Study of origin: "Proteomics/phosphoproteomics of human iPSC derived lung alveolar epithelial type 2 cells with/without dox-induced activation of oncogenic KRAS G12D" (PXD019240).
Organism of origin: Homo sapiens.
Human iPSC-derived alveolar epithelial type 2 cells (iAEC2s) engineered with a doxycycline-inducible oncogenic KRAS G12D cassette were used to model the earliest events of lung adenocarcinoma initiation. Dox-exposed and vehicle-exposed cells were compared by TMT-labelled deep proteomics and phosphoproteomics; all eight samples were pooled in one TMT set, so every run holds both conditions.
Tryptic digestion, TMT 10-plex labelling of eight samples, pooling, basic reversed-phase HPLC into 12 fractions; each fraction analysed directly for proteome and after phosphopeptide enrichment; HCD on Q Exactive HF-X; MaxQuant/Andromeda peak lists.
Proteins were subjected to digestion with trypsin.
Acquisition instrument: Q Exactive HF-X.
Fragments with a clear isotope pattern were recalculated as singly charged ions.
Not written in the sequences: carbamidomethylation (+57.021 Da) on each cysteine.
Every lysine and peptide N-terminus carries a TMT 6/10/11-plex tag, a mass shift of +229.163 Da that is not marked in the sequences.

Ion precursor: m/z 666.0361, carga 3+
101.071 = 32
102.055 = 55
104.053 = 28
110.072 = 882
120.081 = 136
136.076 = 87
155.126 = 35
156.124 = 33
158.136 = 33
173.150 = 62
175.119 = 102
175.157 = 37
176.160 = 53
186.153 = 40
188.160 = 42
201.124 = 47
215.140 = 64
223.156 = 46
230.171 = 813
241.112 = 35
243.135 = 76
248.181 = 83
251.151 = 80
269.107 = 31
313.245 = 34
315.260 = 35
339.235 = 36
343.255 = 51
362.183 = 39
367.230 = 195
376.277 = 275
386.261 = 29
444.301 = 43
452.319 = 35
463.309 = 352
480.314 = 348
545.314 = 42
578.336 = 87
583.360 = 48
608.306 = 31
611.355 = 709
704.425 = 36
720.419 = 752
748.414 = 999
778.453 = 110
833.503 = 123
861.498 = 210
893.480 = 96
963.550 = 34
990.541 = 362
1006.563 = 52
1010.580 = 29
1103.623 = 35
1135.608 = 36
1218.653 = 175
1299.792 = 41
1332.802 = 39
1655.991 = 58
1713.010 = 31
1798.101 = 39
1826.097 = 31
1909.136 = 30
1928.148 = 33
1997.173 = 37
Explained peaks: 102.055 -> E immonium, 104.053 -> M immonium, 110.072 -> H immonium, 201.124 -> internal-IS, 215.140 -> internal-LE-CO, 223.156 -> y2-H2O^2, 230.171 -> intact tag, 241.112 -> internal-MH-CO, 243.135 -> internal-LE, 251.151 -> internal-HL, 269.107 -> internal-MH, 339.235 -> a1, 367.230 -> b1, 376.277 -> y1, 452.319 -> a2, 463.309 -> y2, 480.314 -> b2, 578.336 -> y3, 583.360 -> a3, 611.355 -> b3, 720.419 -> a4, 748.414 -> b4, 778.453 -> y5, 833.503 -> a5, 861.498 -> b5, 893.480 -> y6, 990.541 -> b6, 1006.563 -> y7, 1103.623 -> b7, 1135.608 -> y8, 1218.653 -> b8
Proposed peptide: HLMHLELDISDSK
Certainty: 0.99
Modified residues: only the fixed ones
Chemical formula: C82[13C]8H148N20[15N]2O26S
Matched intensity: 83%
Cleavages seen: 11 of 12
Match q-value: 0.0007
Residues the ladder does not order: I9-S10